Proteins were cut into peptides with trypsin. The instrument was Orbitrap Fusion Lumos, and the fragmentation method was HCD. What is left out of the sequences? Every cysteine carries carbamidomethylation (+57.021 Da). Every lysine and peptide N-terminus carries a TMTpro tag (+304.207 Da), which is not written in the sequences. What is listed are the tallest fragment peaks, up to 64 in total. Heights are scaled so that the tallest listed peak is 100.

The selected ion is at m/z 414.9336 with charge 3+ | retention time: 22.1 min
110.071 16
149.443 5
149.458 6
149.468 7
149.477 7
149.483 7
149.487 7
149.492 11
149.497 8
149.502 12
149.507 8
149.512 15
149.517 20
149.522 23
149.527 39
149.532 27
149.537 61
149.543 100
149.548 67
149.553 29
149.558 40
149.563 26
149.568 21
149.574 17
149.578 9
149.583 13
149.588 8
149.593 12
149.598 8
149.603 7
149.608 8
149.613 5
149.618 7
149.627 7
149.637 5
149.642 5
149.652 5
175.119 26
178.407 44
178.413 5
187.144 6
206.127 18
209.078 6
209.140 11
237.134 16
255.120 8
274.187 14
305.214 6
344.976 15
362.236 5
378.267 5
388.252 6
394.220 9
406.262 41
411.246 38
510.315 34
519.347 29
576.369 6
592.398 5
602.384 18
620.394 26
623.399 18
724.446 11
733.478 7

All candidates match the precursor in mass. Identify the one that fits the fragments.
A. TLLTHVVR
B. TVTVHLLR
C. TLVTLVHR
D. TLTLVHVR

D, which is TLTLVHVR. The b and y ions that match come to 7 for A, 2 for B, 6 for C and 11 for D.

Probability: 99%
Peak assignments: 175.119 (y1 +R), 274.187 (y2 +V), 411.246 (y3 +H), 206.127 (y3^2), 510.315 (y4 +V), 623.399 (y5 +L), 724.446 (y6 +T), 406.262 (b1 +T), 519.347 (b2 +L), 620.394 (b3 +T), 733.478 (b4 +L), 394.220 (y3-NH3), 602.384 (b3-H2O), 378.267 (a1), 592.398 (a3), 110.071 (immonium H), 305.214 (cleaved tag)